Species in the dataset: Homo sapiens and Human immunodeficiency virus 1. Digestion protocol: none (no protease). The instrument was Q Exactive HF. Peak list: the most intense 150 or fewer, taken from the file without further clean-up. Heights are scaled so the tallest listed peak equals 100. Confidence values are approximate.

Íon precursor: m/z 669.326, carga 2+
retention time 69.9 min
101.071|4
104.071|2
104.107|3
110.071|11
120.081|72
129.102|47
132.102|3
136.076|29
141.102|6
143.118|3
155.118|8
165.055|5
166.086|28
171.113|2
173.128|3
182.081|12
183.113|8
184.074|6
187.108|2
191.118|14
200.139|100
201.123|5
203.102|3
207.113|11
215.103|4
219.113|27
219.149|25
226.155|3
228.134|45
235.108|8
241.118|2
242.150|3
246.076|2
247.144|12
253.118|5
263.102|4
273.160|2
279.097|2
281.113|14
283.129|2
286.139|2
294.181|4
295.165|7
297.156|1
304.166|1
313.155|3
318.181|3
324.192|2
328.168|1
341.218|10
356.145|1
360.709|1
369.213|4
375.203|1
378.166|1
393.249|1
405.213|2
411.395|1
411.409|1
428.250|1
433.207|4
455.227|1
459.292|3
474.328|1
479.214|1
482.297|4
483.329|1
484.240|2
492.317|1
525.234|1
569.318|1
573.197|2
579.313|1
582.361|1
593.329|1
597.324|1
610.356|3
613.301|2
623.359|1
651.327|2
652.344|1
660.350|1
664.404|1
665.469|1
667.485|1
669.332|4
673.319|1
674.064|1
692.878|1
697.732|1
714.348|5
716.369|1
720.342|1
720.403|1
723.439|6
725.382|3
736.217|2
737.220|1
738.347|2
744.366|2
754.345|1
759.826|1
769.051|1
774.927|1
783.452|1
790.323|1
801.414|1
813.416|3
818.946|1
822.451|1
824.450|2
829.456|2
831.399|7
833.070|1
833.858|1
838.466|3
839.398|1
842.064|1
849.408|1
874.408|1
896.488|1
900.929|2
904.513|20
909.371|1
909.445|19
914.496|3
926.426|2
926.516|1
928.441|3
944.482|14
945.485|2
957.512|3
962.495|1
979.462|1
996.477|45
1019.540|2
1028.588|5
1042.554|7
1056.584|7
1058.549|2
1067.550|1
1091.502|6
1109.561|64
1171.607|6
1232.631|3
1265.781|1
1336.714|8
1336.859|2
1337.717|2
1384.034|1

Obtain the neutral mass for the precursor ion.
The expression (m/z − 1.00728) × 2 evaluates to 1336.637 Da.

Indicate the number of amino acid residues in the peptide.
Residues: 11.

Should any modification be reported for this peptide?
Negative.

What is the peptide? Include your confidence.
FVYDVTKMTSF [near certain, 99%]

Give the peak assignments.
120.081: imm F
136.076: imm Y
166.086: y1
219.149: a2
235.108: y2-H2O
247.144: b2
253.118: y2
378.166: int(VYD)
479.214: int(YDVT)
525.234: b4
613.301: y5
714.348: y6
813.416: y7
928.441: y8
1091.502: y9

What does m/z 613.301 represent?
m/z 613.301, ion y5, the last 5 residues (KMTSF), charge 1+.